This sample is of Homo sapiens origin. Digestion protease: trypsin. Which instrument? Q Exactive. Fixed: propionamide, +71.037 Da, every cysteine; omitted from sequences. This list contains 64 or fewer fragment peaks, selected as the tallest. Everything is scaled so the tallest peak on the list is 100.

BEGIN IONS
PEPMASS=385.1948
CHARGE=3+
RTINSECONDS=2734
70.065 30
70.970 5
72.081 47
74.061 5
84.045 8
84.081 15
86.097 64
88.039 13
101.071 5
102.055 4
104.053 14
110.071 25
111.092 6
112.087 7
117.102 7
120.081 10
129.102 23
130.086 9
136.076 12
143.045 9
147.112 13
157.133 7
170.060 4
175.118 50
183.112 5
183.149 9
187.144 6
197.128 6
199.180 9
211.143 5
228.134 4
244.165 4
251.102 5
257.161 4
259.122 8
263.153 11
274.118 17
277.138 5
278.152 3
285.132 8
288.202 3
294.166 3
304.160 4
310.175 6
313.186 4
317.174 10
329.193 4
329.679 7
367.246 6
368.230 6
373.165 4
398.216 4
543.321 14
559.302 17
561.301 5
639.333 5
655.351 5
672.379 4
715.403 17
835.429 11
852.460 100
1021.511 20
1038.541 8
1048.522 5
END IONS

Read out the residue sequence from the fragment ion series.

The precursor at m/z 385.1948, charge 3+, has a neutral mass of 1152.563 Da.

Series: y; read from: C-terminus; start: water plus a proton (19.018):
y1 175.118: +156.100 = R
y2 288.202: +113.084 = L/I
y4 559.302: +271.100 = a gap, perhaps C(+71.04) + P
y5 715.403: +156.101 = R
y6 852.460: +137.057 = H
y7 1038.541: +186.081 = W
Going from the last y ion to the whole peptide (MH+): 115.03 = D

Combined: DWHR(271.100 Da)LR. These steps give only the mass of each gap. Mass does not tell L from I, so L stands for either.

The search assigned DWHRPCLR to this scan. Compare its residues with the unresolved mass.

- PC[Propionamide]: calculated 271.099, observed 271.100
Total: 1152.561 Da calculated, 1152.563 Da from the precursor.

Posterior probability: 99%
Fragment ions: y(1) 175.118; y(2) 288.202; y(4) 559.302; y(5) 715.403; y(6) 852.460; y(7) 1038.541; y(6)-NH3 835.429; y(7)-NH3 1021.511; a(1) 88.039; a(2) 274.118; internal-HR 294.166; Imm-P 70.065; Imm-L/I 86.097; Imm-H 110.071; Imm-R-NH3 112.087